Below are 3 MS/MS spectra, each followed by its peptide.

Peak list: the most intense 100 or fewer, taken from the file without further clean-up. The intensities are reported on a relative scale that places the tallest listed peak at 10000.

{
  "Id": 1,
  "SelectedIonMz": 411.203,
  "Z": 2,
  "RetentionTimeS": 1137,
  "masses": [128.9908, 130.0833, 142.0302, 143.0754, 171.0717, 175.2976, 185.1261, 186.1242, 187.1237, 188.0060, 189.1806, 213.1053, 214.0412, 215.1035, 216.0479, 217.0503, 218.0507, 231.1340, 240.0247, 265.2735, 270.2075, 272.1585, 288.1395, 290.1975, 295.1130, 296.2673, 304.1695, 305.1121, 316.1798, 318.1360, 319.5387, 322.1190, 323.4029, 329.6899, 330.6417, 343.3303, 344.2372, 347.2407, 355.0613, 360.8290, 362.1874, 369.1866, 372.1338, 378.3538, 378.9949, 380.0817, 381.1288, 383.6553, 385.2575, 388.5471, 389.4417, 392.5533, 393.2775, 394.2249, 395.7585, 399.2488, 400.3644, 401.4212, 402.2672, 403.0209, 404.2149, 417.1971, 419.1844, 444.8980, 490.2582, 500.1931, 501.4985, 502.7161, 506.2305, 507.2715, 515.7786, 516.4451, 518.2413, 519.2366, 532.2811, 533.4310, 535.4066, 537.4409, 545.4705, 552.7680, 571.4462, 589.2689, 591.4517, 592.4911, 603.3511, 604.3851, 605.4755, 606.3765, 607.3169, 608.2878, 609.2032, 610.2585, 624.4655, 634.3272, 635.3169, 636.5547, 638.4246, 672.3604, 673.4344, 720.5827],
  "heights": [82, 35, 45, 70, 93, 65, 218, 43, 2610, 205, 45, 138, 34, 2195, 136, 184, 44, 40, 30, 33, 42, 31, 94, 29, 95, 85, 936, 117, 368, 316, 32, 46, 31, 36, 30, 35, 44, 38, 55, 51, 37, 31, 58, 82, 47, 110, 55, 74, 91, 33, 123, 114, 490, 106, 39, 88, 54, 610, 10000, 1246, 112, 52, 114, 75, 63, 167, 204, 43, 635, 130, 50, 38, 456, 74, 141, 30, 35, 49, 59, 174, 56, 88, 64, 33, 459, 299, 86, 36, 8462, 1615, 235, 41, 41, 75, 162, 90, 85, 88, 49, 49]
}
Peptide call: TLTSDER
Reliability: 0.90
Also possible: none close
Modified residues: none
Source protein: Coproheme decarboxylase (chdC, A0A7W0BZF9)
Precursor neutral mass: 820.391 Da
Assigned peaks: y2+ at 304.1695; b3+ at 316.1798; y3+ at 419.1844; y4+ at 506.2305; b5+ at 518.2413; b5+ M+1 at 519.2366; y5-H2O+ at 589.2689

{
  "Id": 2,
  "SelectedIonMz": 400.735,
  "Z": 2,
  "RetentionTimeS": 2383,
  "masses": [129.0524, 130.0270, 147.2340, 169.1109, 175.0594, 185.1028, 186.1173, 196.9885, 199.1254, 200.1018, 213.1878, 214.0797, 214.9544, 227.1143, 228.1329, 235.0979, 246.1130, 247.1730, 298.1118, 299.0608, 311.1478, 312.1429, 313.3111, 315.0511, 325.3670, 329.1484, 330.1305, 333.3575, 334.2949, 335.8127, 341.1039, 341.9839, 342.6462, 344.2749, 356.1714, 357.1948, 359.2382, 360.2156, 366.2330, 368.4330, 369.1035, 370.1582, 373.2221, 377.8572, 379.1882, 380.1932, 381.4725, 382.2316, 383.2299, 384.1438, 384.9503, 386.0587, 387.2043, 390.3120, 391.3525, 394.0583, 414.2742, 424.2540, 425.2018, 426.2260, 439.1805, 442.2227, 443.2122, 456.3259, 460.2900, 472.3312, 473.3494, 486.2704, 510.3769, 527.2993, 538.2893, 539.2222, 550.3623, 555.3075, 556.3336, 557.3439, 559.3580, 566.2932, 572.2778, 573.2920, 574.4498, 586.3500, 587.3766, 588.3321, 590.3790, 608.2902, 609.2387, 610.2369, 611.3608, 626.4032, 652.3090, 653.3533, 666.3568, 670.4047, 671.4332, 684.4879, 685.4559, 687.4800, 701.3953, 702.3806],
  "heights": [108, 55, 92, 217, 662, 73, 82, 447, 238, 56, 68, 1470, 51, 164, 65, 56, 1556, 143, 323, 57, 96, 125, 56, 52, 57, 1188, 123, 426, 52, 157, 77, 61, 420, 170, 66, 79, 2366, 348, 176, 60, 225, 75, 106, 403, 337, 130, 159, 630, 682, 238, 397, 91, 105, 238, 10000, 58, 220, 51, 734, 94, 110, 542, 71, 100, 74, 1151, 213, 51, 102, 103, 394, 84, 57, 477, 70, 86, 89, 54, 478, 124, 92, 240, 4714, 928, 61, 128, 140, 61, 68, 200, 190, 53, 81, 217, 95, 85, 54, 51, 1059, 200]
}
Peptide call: VNDLIAR
Reliability: 0.98
Also possible: none close
Modified residues: none
Source protein: Signal recognition particle receptor FtsY (ftsY, A0A7V9Z4T6)
Precursor neutral mass: 799.455 Da
Assigned peaks: a2+ at 186.1173; b3+ at 329.1484; y3+ at 359.2382; b4-NH3+ at 425.2018; b4+ at 442.2227; y4+ at 472.3312; b5-NH3+ at 538.2893; b5+ at 555.3075; y6+ at 701.3953

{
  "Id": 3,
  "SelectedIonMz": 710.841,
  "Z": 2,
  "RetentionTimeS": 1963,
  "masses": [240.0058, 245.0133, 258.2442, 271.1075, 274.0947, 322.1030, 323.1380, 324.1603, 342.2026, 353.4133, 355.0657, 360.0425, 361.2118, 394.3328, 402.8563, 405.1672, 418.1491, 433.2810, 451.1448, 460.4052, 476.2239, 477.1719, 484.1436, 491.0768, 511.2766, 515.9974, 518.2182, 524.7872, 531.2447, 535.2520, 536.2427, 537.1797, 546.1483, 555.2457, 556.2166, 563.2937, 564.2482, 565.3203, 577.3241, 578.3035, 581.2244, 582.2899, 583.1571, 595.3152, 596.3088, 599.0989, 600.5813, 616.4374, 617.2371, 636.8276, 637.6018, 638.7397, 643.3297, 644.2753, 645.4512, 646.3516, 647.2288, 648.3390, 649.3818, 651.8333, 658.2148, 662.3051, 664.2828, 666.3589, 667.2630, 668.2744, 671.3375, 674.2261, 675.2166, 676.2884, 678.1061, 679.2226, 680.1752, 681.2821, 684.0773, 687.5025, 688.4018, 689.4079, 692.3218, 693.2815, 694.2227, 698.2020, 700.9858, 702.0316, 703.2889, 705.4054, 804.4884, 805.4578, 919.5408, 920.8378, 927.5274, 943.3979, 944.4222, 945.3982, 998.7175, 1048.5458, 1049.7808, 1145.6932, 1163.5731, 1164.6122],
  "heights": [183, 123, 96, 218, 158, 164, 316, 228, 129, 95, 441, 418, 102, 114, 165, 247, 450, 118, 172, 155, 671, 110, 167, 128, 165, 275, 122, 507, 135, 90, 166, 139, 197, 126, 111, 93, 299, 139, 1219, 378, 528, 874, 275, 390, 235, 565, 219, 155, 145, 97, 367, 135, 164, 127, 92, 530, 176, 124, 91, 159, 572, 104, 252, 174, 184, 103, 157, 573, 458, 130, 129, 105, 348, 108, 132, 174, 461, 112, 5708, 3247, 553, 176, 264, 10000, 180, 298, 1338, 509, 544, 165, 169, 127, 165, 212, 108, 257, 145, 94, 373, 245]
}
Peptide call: EQDEDVKTAMVR
Reliability: 0.90
Also possible: none close
Modified residues: none
Source protein: DUF4397 domain-containing protein (HNR31_003279, A0A7W0C0X8)
Precursor neutral mass: 1419.667 Da
Assigned peaks: y9++ at 524.7872; y5+ at 577.3241; y10++ at 582.2899; y6-NH3+ at 688.4018; y6-NH3+ M+1 at 689.4079; y6+ at 705.4054; y7+ at 804.4884; b8+ at 945.3982; y9+ at 1048.5458; y10+ at 1163.5731

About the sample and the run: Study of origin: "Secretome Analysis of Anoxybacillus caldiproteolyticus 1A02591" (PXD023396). The sample was sourced from Thermaerobacillus caldiproteolyticus. Conditions of this sample: strain: 1A02591; material: culture supernatant (secretome); medium: casein medium (0.3% casein, 0.2% yeast extract, artificial seawater, pH 7.5); time: 12 h growth at 55°C; extract: TCA/acetone precipitated proteins, trypsin digest; genome: JAEILW000000000. The proteins had been digested by trypsin. Spectra were acquired by CID fragmentation; the instrument was LTQ Orbitrap Elite.